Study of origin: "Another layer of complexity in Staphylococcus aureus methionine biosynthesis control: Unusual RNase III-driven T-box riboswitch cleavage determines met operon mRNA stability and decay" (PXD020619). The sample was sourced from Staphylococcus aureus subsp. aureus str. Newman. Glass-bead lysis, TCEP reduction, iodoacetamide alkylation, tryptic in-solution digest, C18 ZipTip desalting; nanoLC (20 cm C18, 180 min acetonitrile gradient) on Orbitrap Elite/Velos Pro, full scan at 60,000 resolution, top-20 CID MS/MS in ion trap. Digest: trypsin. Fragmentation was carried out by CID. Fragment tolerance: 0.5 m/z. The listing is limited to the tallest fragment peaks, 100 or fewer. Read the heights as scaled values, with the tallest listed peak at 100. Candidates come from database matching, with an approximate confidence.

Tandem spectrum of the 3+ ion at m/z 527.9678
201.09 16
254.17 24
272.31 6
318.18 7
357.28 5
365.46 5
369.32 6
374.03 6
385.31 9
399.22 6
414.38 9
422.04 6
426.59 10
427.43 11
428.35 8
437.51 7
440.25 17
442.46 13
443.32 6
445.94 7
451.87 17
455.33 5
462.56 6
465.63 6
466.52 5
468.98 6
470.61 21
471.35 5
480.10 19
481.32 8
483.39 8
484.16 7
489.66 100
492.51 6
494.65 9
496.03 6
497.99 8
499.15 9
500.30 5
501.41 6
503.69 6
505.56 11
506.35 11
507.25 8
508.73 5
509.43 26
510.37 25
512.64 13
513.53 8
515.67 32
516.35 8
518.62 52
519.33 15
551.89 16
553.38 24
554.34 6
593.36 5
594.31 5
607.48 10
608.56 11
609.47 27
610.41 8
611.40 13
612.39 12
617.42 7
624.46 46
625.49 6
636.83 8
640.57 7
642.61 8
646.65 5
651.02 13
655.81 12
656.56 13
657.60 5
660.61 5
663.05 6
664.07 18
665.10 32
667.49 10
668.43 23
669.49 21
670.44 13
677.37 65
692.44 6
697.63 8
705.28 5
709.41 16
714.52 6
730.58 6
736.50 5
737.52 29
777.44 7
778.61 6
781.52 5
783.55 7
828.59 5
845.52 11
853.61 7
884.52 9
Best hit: DLK(+8)DNDK(+8)LALGEVK(+8) 50%; DLK(+8)DNDK(+8)IALGEVK(+8) 50%
Precursor neutral mass: 1580.882 Da
Peak assignments (first sequence): y(13)(3+) at 489.66, y(12)(2+) at 677.37, y(6) at 624.46, b(9)(2+) at 515.67, b(12)(2+) at 665.10, y(7) at 737.52, y(11)(2+) at 609.47, y(5) at 553.38, y(2) at 254.17, y(4) at 440.25, a(2) at 201.09, b(6) at 709.41, y(10)(2+) at 551.89, b(7) at 845.52, b(7)-18(2+) at 414.38, y(6) 13C at 625.49, y(7)(2+) at 369.32, y(5) 13C at 554.34